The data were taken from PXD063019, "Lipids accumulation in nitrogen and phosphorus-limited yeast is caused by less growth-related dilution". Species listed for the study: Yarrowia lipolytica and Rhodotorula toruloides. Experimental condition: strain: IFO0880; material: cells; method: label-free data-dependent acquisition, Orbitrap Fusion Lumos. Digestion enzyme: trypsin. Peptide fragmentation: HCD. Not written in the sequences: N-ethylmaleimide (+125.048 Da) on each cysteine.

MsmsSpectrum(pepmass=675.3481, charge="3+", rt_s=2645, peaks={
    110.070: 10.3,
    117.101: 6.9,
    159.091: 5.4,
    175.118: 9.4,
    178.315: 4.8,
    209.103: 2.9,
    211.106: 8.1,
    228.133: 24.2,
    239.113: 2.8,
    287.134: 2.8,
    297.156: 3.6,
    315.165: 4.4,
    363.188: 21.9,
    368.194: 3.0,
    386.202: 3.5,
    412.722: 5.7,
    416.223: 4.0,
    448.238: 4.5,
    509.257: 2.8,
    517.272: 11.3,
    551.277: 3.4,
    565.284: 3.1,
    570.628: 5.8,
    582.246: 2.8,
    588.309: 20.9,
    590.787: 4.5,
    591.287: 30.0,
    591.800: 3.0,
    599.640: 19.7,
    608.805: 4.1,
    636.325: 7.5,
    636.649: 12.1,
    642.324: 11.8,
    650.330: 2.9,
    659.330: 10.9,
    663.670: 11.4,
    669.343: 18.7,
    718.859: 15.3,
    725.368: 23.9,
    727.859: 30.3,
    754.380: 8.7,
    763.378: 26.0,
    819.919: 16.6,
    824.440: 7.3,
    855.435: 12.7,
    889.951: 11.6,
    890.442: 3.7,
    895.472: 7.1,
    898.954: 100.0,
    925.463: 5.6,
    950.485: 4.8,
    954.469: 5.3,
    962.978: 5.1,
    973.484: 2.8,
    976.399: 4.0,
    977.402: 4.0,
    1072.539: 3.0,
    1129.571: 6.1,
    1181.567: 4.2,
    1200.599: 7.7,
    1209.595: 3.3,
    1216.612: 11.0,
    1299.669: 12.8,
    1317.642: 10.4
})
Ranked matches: {"VQSALAHTSSFAVHAVQDR": "99%"}
PTMs: none; Calculated monoisotopic mass: 2023.0235 Da; Precursor mass error: -0.5 ppm; Matched intensity: 82%; Source protein: Uncharacterized protein (FGENESH: predicted gene_2.365, A0A0K3C9Z1)
What each peak is:
y1 175.118
y4 517.272
y5 588.309
y6 725.368
y6++ 363.188
y7 824.440
y7++ 412.722
y11 1216.612
y11++ 608.805
y12 1317.642
y12++ 659.330
y13++ 727.859
y14++ 763.378
y15++ 819.919
y16++ 855.435
y16+++ 570.628
y17++ 898.954
y17+++ 599.640
y18++ 962.978
y18+++ 642.324
b2 228.133
b3 315.165
b4 386.202
b9 895.472
b9++ 448.238
b11 1129.571
b11++ 565.284
b12 1200.599
b13 1299.669
b13++ 650.330
b14++ 718.859
b15++ 754.380
b18++ 925.463
y17-H2O++ 889.951
y17-NH3++ 890.442
y18-NH3++ 954.469
b2-NH3 211.106
b3-H2O 297.156
b4-H2O 368.194
b12-H2O++ 591.800
parent-H2O+++ 669.343
int. AH 209.103
int. HT 239.113
int. QSA 287.134
imm H 110.070